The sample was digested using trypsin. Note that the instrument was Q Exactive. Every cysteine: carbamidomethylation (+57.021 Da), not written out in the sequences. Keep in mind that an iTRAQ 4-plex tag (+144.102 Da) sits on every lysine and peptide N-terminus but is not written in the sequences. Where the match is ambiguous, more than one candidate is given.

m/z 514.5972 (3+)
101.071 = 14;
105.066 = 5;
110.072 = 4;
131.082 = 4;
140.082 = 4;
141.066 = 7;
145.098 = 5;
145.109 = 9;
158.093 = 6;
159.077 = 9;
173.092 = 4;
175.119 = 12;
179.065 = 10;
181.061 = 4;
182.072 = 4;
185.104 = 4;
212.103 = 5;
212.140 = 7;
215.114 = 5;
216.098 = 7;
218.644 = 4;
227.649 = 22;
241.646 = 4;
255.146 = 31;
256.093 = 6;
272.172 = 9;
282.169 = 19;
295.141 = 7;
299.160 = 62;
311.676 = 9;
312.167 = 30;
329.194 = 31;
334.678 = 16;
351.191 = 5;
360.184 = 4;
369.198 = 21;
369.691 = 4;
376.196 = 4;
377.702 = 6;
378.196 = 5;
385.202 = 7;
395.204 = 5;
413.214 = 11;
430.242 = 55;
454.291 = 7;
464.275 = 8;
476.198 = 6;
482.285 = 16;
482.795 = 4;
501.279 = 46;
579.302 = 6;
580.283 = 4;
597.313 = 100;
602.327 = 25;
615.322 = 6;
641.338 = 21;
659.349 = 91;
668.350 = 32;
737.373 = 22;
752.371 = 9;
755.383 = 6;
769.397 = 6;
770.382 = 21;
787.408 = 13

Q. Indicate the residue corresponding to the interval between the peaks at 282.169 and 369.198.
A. Spacing 87.029 -> serine (S), residue mass 87.032.

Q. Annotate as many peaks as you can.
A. 597.313 b(4) | 659.349 y(7) | 299.160 b(4)^2 | 430.242 y(4) | 501.279 y(5) | 668.350 b(5) | 329.194 y(3) | 255.146 y(2)-17 | 312.167 y(3)-17 | 602.327 y(6) | 737.373 b(6)-18 | 641.338 y(7)-18 | 369.198 b(2) | 770.382 y(8)-17 | 282.169 b(1) | 482.285 b(3) | 334.678 b(5)^2 | 101.071 imm(Q) | 787.408 y(8) | 175.119 y(1) | 413.214 y(4)-17 | 145.109 tag ion | 159.077 internal AS | 272.172 y(2) | 464.275 b(3)-18 | 216.098 internal SQ | 141.066 internal AS-18 | 454.291 a(3) | 385.202 y(8)-18^2 | 158.093 y(1)-17 | 769.397 y(8)-18 | 579.302 b(4)-18 | 755.383 b(6) | 378.196 b(6)^2 | 351.191 b(2)-18 | 145.098 internal TA-28 | 131.082 internal AS-28 | 173.092 internal TA | 110.072 imm(H) | 185.104 b(2)^2 | 241.646 b(3)^2

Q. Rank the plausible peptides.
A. {"HSLDASQGTATGPR": "99%"}

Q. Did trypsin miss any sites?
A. None present.

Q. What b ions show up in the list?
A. b1, b2, b3, b4, b5 and b6.

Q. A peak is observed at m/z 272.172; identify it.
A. The signal at m/z 272.172 is annotated y(2): the last 2 residues (PR), charge 1+.